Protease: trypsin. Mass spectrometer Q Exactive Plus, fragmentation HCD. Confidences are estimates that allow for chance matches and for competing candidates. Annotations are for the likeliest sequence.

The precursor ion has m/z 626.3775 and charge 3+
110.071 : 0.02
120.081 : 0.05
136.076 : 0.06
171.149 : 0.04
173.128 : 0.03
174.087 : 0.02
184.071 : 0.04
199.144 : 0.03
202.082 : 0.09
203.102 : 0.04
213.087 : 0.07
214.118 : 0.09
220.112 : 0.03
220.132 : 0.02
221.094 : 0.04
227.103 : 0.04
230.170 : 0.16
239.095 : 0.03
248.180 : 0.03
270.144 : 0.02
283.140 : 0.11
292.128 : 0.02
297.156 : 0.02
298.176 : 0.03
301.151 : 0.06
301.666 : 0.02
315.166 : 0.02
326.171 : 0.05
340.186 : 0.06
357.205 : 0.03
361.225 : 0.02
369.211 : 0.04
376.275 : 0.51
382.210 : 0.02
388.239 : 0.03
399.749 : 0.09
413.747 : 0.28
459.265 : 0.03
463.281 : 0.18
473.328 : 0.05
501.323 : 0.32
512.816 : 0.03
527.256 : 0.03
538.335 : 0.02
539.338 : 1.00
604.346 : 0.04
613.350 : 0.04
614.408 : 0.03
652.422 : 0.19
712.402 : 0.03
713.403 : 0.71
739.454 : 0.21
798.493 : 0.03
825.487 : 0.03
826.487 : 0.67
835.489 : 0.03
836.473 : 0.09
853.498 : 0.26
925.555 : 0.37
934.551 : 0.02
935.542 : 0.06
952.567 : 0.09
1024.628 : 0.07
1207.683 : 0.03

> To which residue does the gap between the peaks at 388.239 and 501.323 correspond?
Delta = 113.084; match: leucine or isoleucine (L/I) (residue mass 113.084).

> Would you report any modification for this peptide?
Yes. Mods: a TMT 6/10/11-plex tag on the N-terminus and a TMT 6/10/11-plex tag on K13.

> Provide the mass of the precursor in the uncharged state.
Subtract 1.00728 from the m/z and multiply the result by 3: 1876.111 Da.

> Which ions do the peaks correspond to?
y1 376.275
y2 539.338
y3 652.422
y4 739.454
y5 853.498
y6 952.567
b2 388.239
b3 501.323
b5 713.403
b6 826.487
b7 925.555
b8 1024.628
y4-18^2 361.225
y5-18 835.489
y5-17 836.473
y6-18 934.551
y6-17 935.542
b10-18 1207.683
a3 473.328
a6 798.493
internal VV-28 171.149
internal NS-28 174.087
internal NS-18 184.071
internal VV 199.144
internal NS 202.082
internal PD 213.087
internal VN 214.118
internal VNS-18 283.140
internal NSL-18 297.156
internal VNS 301.151
internal NSL 315.166
internal IPD 326.171
imm(Y) 136.076
intact tag 230.170

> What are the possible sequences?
{"[+229.1629]-GTIPDIVVNSLYK[+229.1629]": "confident"}

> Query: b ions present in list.
b2, b3, b5, b6, b7 and b8.

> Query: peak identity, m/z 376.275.
mz=376.275; ion=y1; description=the last residue (K), charge 1+

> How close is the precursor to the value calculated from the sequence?
Using the theoretical m/z of 626.3765, one obtains an error of +1.7 ppm.